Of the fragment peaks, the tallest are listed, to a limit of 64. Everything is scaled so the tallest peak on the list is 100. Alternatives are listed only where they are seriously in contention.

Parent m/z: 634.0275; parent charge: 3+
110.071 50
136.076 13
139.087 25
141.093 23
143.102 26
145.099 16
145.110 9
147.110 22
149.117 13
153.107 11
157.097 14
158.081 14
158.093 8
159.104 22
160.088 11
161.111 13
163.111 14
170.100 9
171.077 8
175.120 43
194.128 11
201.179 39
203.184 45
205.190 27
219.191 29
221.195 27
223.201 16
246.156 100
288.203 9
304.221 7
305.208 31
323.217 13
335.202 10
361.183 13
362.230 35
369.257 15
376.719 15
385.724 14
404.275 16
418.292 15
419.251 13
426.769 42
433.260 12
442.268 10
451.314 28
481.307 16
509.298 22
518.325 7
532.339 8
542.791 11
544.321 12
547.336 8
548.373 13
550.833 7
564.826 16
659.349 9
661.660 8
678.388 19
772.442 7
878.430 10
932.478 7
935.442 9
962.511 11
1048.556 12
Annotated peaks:
| m/z | ion |
|---|---|
| 158.093 | y1-NH3 |
| 175.120 | y1 |
| 246.156 | y2 |
| 361.183 | y3 |
| 369.257 | b1^2 |
| 426.769 | b2^2 |
| 564.826 | b4^2 |
| 659.349 | y6 |
| 678.388 | b6^2 |
| 772.442 | y7 |
| 1048.556 | y9 |
Best match: (itraq8)-K(itraq8)DFELNALN(deam)AR - 0.85; else (itraq8)-K(itraq8)DFELN(deam)ALNAR - 0.10
Formula: C70[13C]14H138N22[15N]2O25
Calculated monoisotopic mass: 1899.0675 Da
Precursor error: -3.6 ppm
Cleavages seen: 8 of 10
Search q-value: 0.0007
Observed mass: 1899.061 Da
Residues the ladder does not order: F3-E4, A7-L8

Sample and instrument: The sample analysed here came from Sus scrofa domesticus. Recorded for this sample: run type: fraction series; strain: Duroc x Landrace x Large White crossbred; material: longissimus dorsi skeletal muscle; multiplexed diets: control (1.31% lysine), lysine deficiency (0.83% lysine), lysine rescue, pooled reference; fraction: 12. Digest: trypsin. MS2 spectra: HCD, acquired on Orbitrap Fusion.